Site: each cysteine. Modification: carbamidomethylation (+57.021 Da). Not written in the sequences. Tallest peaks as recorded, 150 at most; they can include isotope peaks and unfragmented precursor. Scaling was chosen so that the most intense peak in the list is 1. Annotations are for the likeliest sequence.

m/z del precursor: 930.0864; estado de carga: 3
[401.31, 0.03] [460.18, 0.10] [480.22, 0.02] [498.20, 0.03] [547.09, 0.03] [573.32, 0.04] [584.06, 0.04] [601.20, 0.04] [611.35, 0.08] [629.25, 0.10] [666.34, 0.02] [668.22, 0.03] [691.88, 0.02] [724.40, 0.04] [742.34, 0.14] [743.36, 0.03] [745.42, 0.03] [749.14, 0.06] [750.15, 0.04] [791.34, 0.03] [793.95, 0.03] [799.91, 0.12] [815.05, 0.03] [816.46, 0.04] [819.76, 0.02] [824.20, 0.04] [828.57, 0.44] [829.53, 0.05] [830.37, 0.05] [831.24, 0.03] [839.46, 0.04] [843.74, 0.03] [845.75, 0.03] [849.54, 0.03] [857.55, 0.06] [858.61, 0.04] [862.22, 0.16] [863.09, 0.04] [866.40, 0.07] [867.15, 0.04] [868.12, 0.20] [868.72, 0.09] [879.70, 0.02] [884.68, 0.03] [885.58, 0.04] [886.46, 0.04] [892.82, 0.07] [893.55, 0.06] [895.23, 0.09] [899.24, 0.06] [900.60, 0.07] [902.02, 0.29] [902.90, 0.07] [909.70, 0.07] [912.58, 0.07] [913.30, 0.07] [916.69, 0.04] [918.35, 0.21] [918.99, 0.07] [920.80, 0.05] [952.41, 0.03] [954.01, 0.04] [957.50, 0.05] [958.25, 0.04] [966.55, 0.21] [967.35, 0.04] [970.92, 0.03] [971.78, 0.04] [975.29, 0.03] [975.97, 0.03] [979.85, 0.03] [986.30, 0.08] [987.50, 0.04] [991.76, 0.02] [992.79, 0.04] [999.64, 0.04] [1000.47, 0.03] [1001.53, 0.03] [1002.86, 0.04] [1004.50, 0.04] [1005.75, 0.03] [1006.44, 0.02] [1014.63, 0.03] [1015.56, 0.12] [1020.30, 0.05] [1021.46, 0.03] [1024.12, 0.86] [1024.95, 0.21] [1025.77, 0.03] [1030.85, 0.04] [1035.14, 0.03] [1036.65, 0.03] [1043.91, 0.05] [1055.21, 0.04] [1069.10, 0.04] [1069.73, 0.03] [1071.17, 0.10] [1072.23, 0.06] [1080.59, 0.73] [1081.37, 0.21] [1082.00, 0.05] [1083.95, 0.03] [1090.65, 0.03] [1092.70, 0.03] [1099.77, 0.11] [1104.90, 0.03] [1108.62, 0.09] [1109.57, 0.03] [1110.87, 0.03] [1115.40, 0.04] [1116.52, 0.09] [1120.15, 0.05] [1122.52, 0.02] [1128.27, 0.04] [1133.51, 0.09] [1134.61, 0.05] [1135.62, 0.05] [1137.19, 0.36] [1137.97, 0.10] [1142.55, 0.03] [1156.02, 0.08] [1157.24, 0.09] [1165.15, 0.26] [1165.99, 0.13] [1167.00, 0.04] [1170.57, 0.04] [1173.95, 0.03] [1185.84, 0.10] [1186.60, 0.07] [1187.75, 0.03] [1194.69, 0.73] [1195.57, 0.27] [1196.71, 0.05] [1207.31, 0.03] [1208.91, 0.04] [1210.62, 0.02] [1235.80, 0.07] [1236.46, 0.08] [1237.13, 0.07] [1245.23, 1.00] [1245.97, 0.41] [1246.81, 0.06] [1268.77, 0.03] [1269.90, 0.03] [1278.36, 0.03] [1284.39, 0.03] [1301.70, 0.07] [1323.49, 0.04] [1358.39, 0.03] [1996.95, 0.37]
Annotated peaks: 460.18 y4 | 573.32 y5 | 816.46 y7 | 1001.53 y9 | 691.88 y12++ | 799.91 y14++ | 828.57 y15++ | 902.02 y16++ | 966.55 y17++ | 1024.12 y18++ | 1080.59 y19++ | 1137.19 y20++ | 1194.69 y21++ | 1245.23 y22++ | 1301.70 y23++ | 868.12 y23+++ | 401.31 b4 | 629.25 b6 | 742.34 b7 | 857.55 b8 | 1133.51 b10 | 1108.62 b20++ | 1165.15 b21++ | 862.22 y23-H2O+++ | 611.35 b6-H2O | 724.40 b7-H2O | 839.46 b8-H2O | 1156.02 b21-H2O++ | 1185.84 y21-H2O++ or y21-NH3++ | 1236.46 y22-H2O++ or y22-NH3++ | 743.36 b7 isotope | 858.61 b8 isotope | 1134.61 b10 isotope
Putative peptide: DALTDLLDEFGTDDHEGQNELPESK, 99%
Molecular formula: C117H178N30O49; Calculated mass: 2787.2359 Da; Bond coverage: 15 of 24; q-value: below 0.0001; Species: Magallana gigas; Order taken from the database: D1-A2, T12-D13, D14-E16, G17-Q18, N19-E20, P22-K25

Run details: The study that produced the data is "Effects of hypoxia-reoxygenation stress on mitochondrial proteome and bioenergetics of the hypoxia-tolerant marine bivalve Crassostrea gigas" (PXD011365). Taxonomy: Magallana gigas. Digestion was done with trypsin. Fragment tolerance: 0.5 m/z.